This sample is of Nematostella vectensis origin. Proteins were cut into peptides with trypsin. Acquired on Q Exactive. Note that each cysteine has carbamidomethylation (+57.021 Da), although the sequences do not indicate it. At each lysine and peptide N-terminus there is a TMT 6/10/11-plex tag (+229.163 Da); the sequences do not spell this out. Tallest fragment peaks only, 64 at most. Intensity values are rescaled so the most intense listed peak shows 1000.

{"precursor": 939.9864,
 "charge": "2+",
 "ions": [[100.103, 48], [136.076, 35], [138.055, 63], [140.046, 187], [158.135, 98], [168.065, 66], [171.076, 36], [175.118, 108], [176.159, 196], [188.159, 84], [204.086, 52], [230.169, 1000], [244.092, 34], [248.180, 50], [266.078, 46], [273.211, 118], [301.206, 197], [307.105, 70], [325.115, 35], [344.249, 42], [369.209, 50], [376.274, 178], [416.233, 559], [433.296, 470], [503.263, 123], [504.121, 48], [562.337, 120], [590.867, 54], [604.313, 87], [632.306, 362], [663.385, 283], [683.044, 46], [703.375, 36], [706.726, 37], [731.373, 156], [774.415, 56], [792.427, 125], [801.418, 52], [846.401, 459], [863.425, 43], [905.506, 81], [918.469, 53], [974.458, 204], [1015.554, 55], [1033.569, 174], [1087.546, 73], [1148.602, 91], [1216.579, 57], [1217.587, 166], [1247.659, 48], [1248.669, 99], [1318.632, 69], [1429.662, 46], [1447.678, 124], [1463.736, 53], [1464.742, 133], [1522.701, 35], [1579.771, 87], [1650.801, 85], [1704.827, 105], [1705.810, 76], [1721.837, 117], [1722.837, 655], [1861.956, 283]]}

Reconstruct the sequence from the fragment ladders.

With a charge of 2+, the precursor at m/z 939.9864 amounts to 1877.958 Da as a neutral molecule.

y series, reading in from the C-terminus, initial value water plus a proton (19.018):
y1 376.274: +357.256 = K(+229.16)
y2 433.296: +57.022 = G
y3 562.337: +129.041 = E
y4 663.385: +101.048 = T
y5 792.427: +129.042 = E
y6 905.506: +113.079 = L/I
y7 1033.569: +128.063 = Q
y8 1148.602: +115.033 = D
y9 1247.659: +99.057 = V
y11 1463.736: +216.077 = tentatively D + T, or E + S, order unknown
Gap from the last y ion to MH+: 415.23 = tentatively W, or A + D, or E + G, after taking off the terminal +229.16, order unknown

b-ion ladder, read starting at the N-terminus, from a single proton (1.007):
b1 301.206: +300.199 = A with the terminal +229.16
b2 416.233: +115.027 = D
b3 503.263: +87.030 = S
b4 632.306: +129.043 = E
b5 731.373: +99.067 = V
b6 846.401: +115.028 = D
b7 974.458: +128.057 = Q
b8 1087.546: +113.088 = L/I
b9 1216.579: +129.033 = E

The match is the peptide ADSEVDQLETEGK. Its calculated mass is 1877.962 Da. The steps do not tell L from I, so the letters chosen there are not shown by the ladders.

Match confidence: 99%
Peak annotations: y_1 at 376.274, y_2 at 433.296, y_3 at 562.337, y_4 at 663.385, y_5 at 792.427, y_6 at 905.506, y_7 at 1033.569, y_8 at 1148.602, y_9 at 1247.659, y_11 at 1463.736, b_1 at 301.206, b_2 at 416.233, b_3 at 503.263, b_4 at 632.306, b_5 at 731.373, b_6 at 846.401, b_7 at 974.458, b_8 at 1087.546, b_9 at 1216.579, y_5-H2O at 774.415, y_7-H2O at 1015.554, a_1 at 273.211, a_4 at 604.313, a_5 at 703.375, internal-DQ at 244.092, tag ion at 230.169